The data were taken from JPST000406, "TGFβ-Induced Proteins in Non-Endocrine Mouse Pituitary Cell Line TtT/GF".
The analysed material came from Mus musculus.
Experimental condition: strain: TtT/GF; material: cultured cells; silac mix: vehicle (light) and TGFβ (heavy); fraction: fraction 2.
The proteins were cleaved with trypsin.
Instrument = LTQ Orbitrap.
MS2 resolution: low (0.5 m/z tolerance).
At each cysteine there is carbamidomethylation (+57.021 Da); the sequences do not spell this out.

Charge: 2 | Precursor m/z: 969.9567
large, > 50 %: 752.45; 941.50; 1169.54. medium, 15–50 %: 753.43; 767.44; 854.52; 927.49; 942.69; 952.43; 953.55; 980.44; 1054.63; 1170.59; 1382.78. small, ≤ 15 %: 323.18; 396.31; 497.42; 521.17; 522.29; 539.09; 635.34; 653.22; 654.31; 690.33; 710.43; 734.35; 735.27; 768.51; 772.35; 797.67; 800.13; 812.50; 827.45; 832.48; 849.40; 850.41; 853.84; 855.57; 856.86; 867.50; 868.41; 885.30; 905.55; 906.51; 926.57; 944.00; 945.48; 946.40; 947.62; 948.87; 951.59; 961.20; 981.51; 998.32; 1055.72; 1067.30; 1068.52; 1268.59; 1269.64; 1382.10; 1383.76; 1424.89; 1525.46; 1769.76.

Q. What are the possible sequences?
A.
* EPNSENVDISSGGGVTGWK[Label:13C(6)]	firm

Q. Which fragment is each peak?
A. 941.50: y10 | 752.45: b7-H2O | 1169.54: y12 | 942.69: y10+i | 1170.59: y12+i | 980.44: b9-H2O | 753.43: b7-H2O+i | 1382.78: y14 | 854.52: y9 | 767.44: y8 | 1054.63: y11 | 1268.59: y13 or b13-H2O | 653.22: b6-H2O | 981.51: b9-H2O+i | 497.42: y4 | 710.43: y7 | 1383.76: y14+i | 998.32: b9 | 396.31: y3 | 1055.72: y11+i | 539.09: b5-H2O | 867.50: b8-H2O | 885.30: b8 | 323.18: b3-H2O | 905.55: y18^2 | 800.13: y16^2 | 635.34: y6-H2O | 855.57: y9+i | 1769.76: b18-NH3 | 768.51: y8+i | 856.86: y17^2

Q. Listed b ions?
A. b8 and b9.

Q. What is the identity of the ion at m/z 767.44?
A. The peak at m/z 767.44 comes from y8, that is, the last 8 residues (GGGVTGWK), charge 1+.